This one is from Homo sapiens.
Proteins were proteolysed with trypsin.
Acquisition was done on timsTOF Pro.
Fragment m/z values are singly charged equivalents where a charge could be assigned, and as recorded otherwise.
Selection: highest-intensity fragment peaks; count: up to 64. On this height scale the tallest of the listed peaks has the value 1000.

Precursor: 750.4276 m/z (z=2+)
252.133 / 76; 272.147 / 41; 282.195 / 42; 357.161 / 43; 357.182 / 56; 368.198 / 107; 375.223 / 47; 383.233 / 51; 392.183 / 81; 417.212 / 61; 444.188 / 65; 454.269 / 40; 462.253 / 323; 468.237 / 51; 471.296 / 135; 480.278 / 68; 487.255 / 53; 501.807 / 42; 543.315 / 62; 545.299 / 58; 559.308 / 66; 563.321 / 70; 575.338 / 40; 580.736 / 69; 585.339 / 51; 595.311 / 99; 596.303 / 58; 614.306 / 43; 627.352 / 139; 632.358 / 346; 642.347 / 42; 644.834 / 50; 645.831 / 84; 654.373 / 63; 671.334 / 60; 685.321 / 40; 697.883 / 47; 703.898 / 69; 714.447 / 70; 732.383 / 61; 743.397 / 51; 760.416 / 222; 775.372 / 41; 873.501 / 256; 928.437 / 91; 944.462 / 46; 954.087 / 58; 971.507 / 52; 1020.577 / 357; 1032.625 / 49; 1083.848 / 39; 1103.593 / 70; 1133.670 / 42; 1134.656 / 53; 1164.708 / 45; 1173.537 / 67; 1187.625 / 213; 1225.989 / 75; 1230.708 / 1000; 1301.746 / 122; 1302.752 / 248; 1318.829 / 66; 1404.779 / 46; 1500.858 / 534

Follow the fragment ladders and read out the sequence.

A precursor at m/z 750.4276 with charge 2+ means a neutral mass of 1498.841 Da.

The y ions, taken from the C-terminus, build up from water plus a proton (19.018):
y ion 375.223: +356.205 = a gap of unknown composition
y ion 462.253: +87.030 = S
y ion 575.338: +113.085 = L/I
y ion 632.358: +57.020 = G
y ion 760.416: +128.058 = Q
y ion 873.501: +113.085 = L/I
y ion 1020.577: +147.076 = F
y ion 1133.670: +113.093 = L/I
y ion 1230.708: +97.038 = P
y ion 1301.746: +71.038 = A
Gap from the last y ion to MH+: 198.10 = possibly P + T (order not shown)

With a proton (1.007) as the starting point, the b ladder from the N-terminus reads:
b ion 480.278: +479.271 = a gap of unknown composition
b ion 627.352: +147.074 = F

So far the sequence reads [gap 198.10]APLFLQGLS[gap 356.205], with masses in place of the unread parts. Mass does not tell L from I, so L stands for either.

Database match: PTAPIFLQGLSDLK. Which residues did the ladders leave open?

The gap of 198.10 is PT, calculated 198.100.
The gap of 356.205 is DLK, calculated 356.206.
The peptide's calculated mass is 1498.840 Da.

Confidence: 0.99
Matched peaks:
375.223: y3+
462.253: y4+
575.338: y5+
632.358: y6+
760.416: y7+
873.501: y8+
1020.577: y9+
1133.670: y10+
1230.708: y11+
1301.746: y12+
480.278: b5+
627.352: b6+
743.397: y7-NH3+
252.133: b3-H2O+
471.296: int(PIFL)